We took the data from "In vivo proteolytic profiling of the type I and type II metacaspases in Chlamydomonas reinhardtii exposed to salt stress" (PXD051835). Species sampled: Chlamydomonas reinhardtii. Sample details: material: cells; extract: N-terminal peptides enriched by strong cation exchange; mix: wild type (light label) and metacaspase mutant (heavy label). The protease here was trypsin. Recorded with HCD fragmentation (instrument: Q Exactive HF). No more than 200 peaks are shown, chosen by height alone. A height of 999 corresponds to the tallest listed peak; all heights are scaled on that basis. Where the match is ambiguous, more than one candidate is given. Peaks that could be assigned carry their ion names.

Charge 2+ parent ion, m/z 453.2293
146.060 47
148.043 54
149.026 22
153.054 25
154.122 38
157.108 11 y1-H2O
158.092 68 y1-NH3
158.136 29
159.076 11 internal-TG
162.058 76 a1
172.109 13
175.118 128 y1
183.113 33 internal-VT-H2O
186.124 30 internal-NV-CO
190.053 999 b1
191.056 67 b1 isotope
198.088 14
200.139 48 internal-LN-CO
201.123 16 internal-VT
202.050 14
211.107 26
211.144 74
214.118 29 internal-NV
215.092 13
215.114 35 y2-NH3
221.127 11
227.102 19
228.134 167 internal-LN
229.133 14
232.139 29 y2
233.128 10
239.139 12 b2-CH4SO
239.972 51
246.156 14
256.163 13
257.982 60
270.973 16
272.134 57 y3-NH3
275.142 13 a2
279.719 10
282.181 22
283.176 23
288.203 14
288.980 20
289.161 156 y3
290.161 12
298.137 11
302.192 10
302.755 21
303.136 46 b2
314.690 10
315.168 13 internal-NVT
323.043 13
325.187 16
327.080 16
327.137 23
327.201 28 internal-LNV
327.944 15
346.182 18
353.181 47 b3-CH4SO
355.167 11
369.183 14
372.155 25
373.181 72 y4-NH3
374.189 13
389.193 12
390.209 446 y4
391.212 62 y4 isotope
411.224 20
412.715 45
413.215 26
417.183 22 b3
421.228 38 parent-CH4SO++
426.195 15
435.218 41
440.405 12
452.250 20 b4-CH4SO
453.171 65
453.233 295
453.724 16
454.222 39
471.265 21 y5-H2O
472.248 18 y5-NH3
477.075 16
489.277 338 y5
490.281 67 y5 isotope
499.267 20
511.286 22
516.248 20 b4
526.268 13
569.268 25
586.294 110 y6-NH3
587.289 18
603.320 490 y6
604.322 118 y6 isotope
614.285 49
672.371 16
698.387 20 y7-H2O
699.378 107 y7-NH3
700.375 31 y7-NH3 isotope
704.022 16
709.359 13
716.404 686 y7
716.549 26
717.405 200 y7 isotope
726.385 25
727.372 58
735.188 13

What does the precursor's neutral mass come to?
Multiplying (m/z − 1.00728) by 2 gives a neutral mass of 904.444 Da.

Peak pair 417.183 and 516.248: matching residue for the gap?
The gap amounts to 99.065; the matching residue is valine (V) at residue mass 99.068.

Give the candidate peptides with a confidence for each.
1. (ac)-M(ox)LNVTGGR | 99%

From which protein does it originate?
Uncharacterized protein (CHLRE_01g017650v5, A0A2K3E5X9), residues 1 to 8.

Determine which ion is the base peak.
Ion b1 is the peak at m/z 190.053: the first residue (M), charge 1+.

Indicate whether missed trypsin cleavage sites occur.
No.

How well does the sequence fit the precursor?
Error in ppm: +0.4 (calculated m/z 453.2291).